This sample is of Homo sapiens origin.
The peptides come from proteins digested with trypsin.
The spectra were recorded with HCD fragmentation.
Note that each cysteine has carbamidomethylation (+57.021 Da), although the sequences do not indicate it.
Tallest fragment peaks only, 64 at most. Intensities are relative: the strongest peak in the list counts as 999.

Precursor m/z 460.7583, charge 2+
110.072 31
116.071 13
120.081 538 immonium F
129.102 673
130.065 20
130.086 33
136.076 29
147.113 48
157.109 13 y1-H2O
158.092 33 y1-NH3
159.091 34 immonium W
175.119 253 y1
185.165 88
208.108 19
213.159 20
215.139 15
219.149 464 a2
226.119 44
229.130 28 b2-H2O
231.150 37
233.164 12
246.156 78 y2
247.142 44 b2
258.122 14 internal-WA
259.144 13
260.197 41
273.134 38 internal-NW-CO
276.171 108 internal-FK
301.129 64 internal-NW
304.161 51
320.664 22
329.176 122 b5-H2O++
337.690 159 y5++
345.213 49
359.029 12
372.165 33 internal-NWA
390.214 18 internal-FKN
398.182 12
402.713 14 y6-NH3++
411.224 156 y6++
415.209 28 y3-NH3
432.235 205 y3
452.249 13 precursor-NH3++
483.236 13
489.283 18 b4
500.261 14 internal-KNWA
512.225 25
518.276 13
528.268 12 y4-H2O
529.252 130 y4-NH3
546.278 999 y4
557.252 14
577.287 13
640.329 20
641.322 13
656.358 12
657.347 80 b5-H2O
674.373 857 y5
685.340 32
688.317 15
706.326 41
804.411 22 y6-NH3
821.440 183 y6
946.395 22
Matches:
- VFKNWAR: 0.99
Chemical formula: C44H65N13O9
Error: -0.8 ppm
Bonds covered: 6 of 6
Protein match: Alpha-N-acetylgalactosaminide alpha-2,6-sialyltransferase 5 (ST6GALNAC5, Q9BVH7)
Taxon: Homo sapiens
Order not shown by the fragments: none